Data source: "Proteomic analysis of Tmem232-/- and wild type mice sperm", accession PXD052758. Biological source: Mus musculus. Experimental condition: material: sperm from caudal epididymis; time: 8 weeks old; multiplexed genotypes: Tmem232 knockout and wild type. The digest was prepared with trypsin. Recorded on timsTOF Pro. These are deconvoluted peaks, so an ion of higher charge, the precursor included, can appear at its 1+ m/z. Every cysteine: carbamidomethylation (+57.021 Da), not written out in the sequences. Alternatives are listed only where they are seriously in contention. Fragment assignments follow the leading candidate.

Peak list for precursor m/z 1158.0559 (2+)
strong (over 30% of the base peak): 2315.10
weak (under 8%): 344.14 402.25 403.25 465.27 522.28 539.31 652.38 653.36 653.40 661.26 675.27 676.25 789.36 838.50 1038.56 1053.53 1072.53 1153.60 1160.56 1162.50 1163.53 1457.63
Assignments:
- precursor+, 2315.10
- b6+, 675.27
- y4+, 539.31
- y5+, 652.38
- y10+, 1153.60
- y3+, 402.25
- y9+, 1038.56
- b3+, 344.14
- b10+, 1162.50
- y7+, 838.50
- y4-NH3+, 522.28
Putative IDs: {"VEDMAELTCLN[+0.9840]EASVLHNLR": "85%", "something unlisted": "15%"}
Calculated mass: 2314.0933 Da
Mass error: +1.7 ppm
Bond coverage: 8 of 19
From protein: Myosin-11 (Myh11, O08638)
Position in protein: 87-106
Measured neutral mass: 2314.097 Da
Residues the ladder does not order: V1-D3, M4-E6, L7-L10, E12-A13, S14-V15, N18-R20